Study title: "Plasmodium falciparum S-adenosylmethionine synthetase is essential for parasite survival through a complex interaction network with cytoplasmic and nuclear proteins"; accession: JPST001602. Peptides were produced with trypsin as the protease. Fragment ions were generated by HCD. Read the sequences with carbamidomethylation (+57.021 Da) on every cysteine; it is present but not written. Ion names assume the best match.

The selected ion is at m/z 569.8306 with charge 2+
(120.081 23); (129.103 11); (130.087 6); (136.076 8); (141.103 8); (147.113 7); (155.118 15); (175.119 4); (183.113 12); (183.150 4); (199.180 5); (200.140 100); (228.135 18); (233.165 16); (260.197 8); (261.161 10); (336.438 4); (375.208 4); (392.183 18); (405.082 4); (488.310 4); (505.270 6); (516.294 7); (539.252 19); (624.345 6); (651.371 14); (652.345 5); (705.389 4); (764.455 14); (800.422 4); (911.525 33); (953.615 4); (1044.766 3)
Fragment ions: 147.113 y1 +K, 260.197 y2 +I, 488.310 y4 +DI, 651.371 y5 +Y, 764.455 y6 +I, 911.525 y7 +F, 228.135 b2 +NI, 375.208 b3 +F, 129.103 y1-18, 130.087 y1-17, 200.140 a2, 233.165 internal IF-28, 261.161 internal IF, 392.183 internal IYD, 505.270 internal IYDI, 539.252 internal FIYD, 120.081 imm. F, 136.076 imm. Y
Potential peptides:
1. NIFIYDIIK, confident
PTMs: none
Chemical formula: C56H87N11O14
Calculated monoisotopic mass: 1137.6434 Da
Intensity explained: 78%
Cleavages seen: 6 of 8
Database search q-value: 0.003
Residues whose order the peaks leave open: N1-I2, D6-I7